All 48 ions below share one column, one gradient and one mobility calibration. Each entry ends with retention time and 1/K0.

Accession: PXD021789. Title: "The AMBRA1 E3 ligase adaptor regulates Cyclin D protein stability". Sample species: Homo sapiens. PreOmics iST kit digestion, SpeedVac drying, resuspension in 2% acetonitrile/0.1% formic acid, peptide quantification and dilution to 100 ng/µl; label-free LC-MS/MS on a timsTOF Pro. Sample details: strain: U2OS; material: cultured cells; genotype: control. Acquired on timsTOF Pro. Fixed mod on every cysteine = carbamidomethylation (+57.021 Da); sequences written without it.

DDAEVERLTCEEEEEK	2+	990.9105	14.1	1.174
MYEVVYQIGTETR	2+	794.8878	20.9	1.062
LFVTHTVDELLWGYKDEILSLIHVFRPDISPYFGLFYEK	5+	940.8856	46.9	1.094
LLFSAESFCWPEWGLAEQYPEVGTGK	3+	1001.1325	37.4	1.167
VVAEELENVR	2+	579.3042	14.1	0.907
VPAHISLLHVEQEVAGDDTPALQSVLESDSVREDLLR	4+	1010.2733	31.8	1.188
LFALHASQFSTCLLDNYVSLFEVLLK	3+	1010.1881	46.9	1.071
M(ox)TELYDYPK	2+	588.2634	13.0	0.926
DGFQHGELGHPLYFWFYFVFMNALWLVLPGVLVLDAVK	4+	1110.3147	47.4	1.078
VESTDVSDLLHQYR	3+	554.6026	20.4	0.865
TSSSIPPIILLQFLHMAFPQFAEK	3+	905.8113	46.7	1.033
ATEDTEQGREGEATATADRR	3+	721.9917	4.8	0.973
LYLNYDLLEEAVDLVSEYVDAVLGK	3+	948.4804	47.3	1.147
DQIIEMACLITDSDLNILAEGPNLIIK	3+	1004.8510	44.8	1.163
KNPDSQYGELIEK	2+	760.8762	12.4	1.019
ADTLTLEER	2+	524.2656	11.3	0.873
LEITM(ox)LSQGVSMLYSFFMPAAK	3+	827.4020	44.7	1.061
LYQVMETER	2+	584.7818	11.1	0.915
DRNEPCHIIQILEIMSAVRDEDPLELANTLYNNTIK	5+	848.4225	43.5	1.073
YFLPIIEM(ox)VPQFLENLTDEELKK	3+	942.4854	44.3	1.107
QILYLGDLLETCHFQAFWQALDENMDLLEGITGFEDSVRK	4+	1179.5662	46.9	1.179
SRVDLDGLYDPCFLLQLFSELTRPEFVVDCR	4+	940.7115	46.9	1.120
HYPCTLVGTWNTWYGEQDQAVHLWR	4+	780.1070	29.0	0.993
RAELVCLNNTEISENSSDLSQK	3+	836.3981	18.4	0.970
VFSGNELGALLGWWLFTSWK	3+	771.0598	47.0	1.046
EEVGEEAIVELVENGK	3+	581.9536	28.2	0.889
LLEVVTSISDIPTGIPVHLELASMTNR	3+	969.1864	35.9	1.072
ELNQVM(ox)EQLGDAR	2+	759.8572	14.0	1.019
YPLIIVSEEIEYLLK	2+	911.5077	41.6	1.185
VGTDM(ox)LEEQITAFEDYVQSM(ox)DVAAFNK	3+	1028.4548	38.0	1.089
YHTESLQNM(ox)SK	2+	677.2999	3.1	0.941
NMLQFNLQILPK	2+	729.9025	30.6	1.018
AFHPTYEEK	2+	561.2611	6.4	0.927
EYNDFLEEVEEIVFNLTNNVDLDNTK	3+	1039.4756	47.1	1.065
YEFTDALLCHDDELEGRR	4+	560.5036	21.7	0.857
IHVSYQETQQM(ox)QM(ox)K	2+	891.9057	8.0	1.087
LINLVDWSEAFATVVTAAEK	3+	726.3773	44.0	0.992
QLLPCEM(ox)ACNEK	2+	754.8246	11.7	1.015
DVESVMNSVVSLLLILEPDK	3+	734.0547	47.2	0.979
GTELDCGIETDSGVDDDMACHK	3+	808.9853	15.8	0.989
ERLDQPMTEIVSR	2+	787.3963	16.6	1.033
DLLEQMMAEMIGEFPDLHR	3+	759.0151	43.8	0.955
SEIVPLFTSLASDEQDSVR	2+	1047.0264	29.6	1.209
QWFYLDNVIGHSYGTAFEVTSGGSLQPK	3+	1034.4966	32.5	1.249
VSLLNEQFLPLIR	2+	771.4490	33.0	1.064
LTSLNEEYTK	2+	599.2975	10.8	0.930
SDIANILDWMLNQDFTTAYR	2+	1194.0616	42.6	1.262
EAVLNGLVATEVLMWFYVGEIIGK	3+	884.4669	47.1	1.103